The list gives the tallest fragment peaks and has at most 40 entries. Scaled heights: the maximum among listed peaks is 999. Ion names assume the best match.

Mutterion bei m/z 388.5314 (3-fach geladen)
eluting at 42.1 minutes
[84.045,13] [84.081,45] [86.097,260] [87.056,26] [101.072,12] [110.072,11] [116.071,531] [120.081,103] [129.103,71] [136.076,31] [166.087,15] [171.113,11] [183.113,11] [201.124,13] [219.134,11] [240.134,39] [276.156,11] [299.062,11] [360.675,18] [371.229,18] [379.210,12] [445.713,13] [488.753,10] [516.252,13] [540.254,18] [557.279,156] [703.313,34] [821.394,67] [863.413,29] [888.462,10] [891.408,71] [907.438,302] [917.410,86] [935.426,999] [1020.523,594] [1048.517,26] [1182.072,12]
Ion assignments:
ion	m/z
y1 +P	116.071
b4	557.279
b5 2+ +Y	360.675
b6 +T	821.394
b7 +N	935.426
b8 +L	1048.517
b4-NH3	540.254
b5-NH3	703.313
b7-H2O	917.410
b8-NH3 2+	516.252
a7	907.438
a8	1020.523
immonium E-H2O	84.045
immonium L/I	86.097
immonium N	87.056
immonium Y	136.076
Proposed peptide: RERDYTNLP
Match probability: 99%
Chemical formula: C49H78N16O17
Share of listed intensity explained: 85%
Precursor neutral mass: 1162.572 Da
Residues the ladder does not order: R1-D4

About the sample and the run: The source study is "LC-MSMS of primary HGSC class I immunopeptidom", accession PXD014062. Biological source: Homo sapiens. Survey of the MHC class I immunopeptidome of primary high-grade serous ovarian cancer tumors to find tumor-specific antigens, including those from non-exonic and aberrantly expressed sequences. Each tumor was analysed separately, with some tumors injected twice; there are no treatment or control groups. Sample details: material: ovarian tumor tissue; clinical group: high-grade serous ovarian carcinoma; extract: MHC class I immunoprecipitated peptides (W6/32). The experiment did not involve protease digestion of the sample. Instrument used: Q Exactive HF.